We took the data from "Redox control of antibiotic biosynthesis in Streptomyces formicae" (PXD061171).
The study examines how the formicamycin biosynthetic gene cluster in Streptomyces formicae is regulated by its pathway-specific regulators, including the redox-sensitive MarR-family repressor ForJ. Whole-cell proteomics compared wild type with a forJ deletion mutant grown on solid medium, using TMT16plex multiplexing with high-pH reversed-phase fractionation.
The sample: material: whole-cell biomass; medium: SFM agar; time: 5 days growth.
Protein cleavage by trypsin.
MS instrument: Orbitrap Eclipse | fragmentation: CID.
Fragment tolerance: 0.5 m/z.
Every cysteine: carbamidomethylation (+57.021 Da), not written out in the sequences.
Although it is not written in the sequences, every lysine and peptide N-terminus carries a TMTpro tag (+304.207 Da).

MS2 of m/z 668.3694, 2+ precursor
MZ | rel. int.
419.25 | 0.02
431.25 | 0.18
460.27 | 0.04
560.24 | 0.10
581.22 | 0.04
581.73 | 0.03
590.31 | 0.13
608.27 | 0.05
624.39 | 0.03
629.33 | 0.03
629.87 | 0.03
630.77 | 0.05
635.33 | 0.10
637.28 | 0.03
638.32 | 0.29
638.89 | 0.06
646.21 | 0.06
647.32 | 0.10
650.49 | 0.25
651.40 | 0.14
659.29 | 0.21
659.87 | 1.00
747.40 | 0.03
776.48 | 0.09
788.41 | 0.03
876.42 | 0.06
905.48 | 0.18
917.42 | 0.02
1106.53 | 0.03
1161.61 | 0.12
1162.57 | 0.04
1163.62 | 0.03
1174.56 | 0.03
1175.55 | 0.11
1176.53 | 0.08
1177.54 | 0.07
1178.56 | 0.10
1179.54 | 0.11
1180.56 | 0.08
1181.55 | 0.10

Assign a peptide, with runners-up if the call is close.
SRVEEAANR
Estimated confidence: secure, 99%
Competing matches: none

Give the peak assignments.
[(431.25, "y(4)"), (560.24, "y(5)"), (629.33, "b(3)-18"), (647.32, "b(3)"), (659.29, "parent-18^2+"), (776.48, "b(4)"), (788.41, "y(7)"), (905.48, "b(5)"), (1161.61, "b(8)"), (1162.57, "b(8) iso1")]

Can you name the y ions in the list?
y4, y5 and y7.

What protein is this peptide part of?
Toxin-antitoxin system HicB family antitoxin (KY5_5707, A0A291QH09), residues 132 to 140.

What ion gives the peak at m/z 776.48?
The ion at m/z 776.48 is b(4), corresponding to the first 4 residues (SRVE), charge 1+.

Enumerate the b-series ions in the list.
b3, b4, b5 and b8.